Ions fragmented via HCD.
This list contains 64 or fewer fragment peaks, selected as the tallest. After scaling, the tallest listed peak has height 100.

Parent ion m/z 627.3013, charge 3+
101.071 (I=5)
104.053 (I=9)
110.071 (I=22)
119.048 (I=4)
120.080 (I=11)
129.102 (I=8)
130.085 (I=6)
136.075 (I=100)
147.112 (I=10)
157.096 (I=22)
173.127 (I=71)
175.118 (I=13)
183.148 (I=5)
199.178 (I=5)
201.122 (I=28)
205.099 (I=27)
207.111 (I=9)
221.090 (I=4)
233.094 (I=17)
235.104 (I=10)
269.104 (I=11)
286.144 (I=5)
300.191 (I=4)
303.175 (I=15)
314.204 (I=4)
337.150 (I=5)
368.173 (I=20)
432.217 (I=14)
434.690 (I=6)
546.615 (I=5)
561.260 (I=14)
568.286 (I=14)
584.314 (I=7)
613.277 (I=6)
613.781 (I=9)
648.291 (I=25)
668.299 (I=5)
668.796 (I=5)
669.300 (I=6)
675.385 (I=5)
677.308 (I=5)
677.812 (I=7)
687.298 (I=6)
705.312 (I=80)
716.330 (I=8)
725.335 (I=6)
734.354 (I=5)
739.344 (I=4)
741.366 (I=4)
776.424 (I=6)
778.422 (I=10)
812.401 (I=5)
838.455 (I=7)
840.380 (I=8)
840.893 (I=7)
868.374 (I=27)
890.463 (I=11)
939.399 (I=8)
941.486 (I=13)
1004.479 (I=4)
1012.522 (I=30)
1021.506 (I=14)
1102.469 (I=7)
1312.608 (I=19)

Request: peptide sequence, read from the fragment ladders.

The precursor's neutral mass is 1878.882 Da, given m/z 627.3013 and charge 3+.

y series, read from the C-terminus, starting from water plus a proton (19.018):
y1 175.118: +156.100 = R
y2 303.175: +128.057 = Q
y3 432.217: +129.042 = E
y4 561.260: +129.043 = E
y5 648.291: +87.031 = S
y6 705.312: +57.021 = G
y7 868.374: +163.062 = Y
y9 1102.469: +234.095 = a mass that would fit A + Y, or F + S, or H + P
y11 1312.608: +210.139 = a mass that would fit L/I + P
From the end of the y ladder to the whole peptide (MH+): 567.28 = an unread stretch

b ions read from the N-terminal end; the starting point is a proton (1.007):
b2 201.122: +200.115 = a mass that would fit L/I + S, or T + V
b3 300.191: +99.069 = V
b5 568.286: +268.095 = a mass that would fit H + M
b7 778.422: +210.136 = a mass that would fit L/I + P
b8 941.486: +163.064 = Y
b9 1012.522: +71.036 = A

Reading, N- to C-terminus: <gap 200.115>V<gap 268.095><gap 210.136>YAYGSEEQR (unresolved stretches are given as masses).

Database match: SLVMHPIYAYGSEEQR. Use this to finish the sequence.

The gap of 200.115 is SL, calculated 200.116.
The gap of 268.095 is MH, calculated 268.099.
The gap of 210.136 is PI, calculated 210.137.
Its calculated mass is 1878.893 Da, and the precursor gives 1878.882.

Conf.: high
Fragment ions: imm. Q = 101.07, imm. M = 104.05, imm. H = 110.07, imm. Y = 136.08, a2 = 173.13, y1 = 175.12, b2 = 201.12, int. YA-CO = 207.11, int. YG = 221.09, int. YA = 235.10, int. MH = 269.10, b3 = 300.19, y2 = 303.18, int. VMH = 368.17, y3 = 432.22, y7²⁺ = 434.69, y4 = 561.26, b5 = 568.29, y5 = 648.29, y6-H2O = 687.30, y6 = 705.31, y12-H2O²⁺ = 716.33, y12²⁺ = 725.34, b7 = 778.42, y7 = 868.37, b8 = 941.49, b9 = 1012.52, y9 = 1102.47, y11 = 1312.61